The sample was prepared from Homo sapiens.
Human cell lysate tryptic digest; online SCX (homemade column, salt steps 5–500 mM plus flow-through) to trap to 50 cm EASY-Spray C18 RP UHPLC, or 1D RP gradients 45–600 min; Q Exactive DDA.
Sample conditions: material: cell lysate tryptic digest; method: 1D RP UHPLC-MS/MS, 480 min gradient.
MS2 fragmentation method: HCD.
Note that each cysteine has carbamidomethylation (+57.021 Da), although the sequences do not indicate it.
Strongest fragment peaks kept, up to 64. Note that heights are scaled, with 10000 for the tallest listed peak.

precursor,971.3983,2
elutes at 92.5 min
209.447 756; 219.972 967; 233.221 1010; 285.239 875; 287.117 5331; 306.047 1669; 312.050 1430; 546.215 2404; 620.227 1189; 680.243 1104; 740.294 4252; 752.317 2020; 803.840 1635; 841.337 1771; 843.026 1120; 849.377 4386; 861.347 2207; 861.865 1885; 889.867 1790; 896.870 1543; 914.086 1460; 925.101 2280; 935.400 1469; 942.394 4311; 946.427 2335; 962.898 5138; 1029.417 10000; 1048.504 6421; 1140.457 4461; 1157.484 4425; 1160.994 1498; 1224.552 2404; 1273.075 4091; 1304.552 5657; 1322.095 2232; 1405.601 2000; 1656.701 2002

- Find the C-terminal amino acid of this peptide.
  M = methionine.

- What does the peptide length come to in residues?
  18 amino acid residues.

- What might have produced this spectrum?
  YGDGGSTFQSTTGHCVHM (99%)

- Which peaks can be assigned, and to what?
  - 287.117: y2+
- 546.215: y4+
- 620.227: b7-H2O+
- 740.294: y6+
- 803.840: y15++
- 841.337: y7+
- 861.347: y16++
- 889.867: y17++
- 896.870: b17++
- 942.394: y8+
- 1029.417: y9+
- 1140.457: y10-NH3+
- 1157.484: y10+
- 1304.552: y11+
- 1405.601: y12+

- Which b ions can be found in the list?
  b17.

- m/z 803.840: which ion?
  The ion observed at m/z 803.840 is y15++. It represents the last 15 residues (GGSTFQSTTGHCVHM), charge 2+.